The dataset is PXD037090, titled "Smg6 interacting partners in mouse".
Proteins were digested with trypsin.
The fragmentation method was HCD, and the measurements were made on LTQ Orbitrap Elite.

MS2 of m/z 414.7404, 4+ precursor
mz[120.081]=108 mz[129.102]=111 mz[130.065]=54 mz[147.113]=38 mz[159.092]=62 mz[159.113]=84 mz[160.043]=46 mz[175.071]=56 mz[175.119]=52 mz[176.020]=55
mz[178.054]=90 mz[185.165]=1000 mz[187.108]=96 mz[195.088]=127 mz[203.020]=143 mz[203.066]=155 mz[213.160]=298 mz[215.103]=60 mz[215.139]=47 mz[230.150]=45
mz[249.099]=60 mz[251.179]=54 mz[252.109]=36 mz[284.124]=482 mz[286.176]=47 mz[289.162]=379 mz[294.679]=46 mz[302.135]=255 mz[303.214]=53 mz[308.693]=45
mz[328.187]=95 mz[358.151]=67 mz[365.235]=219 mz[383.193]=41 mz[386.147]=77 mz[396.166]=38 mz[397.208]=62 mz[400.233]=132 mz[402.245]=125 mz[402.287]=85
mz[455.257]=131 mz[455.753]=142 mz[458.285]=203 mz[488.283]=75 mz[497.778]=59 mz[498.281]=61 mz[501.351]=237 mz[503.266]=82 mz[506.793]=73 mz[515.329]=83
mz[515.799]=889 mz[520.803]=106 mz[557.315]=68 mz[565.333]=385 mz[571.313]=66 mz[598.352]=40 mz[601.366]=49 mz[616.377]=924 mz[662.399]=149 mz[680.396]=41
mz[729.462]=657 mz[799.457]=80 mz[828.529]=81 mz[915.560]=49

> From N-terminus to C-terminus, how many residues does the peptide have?
Length: 14 residues.

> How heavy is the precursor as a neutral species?
Result 1654.932 Da; calc: (m/z − 1.00728) × 4.

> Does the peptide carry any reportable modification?
No.

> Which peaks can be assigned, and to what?
175.119  y1
289.162  y3
402.245  y4
515.329  y5
662.399  y6
799.457  y7
400.233  y7(2+)
520.803  y9(2+)
230.150  b2
503.266  b4
497.778  b8(2+)
571.313  b9(2+)
455.753  y8-17(2+)
120.081  immonium F
159.092  immonium W
498.281  b8(2+) isotope

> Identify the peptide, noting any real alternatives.
TKWSLLQHFLLGGR
ID confidence: 99%

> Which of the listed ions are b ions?
b2, b4, b8 and b9.

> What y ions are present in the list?
y1, y3, y4, y5, y6, y7 and y9.

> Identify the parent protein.
Probable C-mannosyltransferase DPY19L2 (Dpy19l2, P0CW70), residues 47 to 60.

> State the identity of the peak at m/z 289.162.
You are looking at y3 at m/z 289.162, which corresponds to the last 3 residues (GGR), charge 1+.